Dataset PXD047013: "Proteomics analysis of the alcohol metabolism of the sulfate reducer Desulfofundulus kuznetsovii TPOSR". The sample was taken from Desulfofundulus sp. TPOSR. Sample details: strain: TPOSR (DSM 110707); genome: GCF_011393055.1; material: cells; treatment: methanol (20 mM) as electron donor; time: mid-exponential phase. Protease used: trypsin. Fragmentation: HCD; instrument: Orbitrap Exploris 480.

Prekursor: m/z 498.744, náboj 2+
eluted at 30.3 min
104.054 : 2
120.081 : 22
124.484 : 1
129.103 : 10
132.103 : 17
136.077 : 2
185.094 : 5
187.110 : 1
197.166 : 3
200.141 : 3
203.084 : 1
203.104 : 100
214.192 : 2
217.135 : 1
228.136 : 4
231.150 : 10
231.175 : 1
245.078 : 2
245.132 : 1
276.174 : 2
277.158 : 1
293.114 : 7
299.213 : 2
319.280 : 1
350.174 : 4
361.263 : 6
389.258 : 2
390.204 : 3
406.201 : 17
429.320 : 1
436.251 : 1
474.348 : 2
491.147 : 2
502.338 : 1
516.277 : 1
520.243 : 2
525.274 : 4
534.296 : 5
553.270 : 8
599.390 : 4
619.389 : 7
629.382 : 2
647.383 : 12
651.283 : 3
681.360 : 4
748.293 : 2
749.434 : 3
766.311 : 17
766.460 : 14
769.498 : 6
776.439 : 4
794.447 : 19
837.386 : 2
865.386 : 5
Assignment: KFDEMDVL
Probability correct: 99%
Chemical formula: C44H69N9O15S
Bond coverage: 5 of 7
Source protein: Antitoxin (SAMN02745219_03488, A0A1M6MNP8)
Cleavage: one end was not made by the enzyme
Order not shown by the fragments: K1-F2, D3-E4
Marked peaks: 104.054 M immonium; 120.081 F immonium; 132.103 y1; 231.175 y2; 276.174 b2; 520.243 b4; 651.283 b5; 766.311 b6; 837.386 a7; 865.386 b7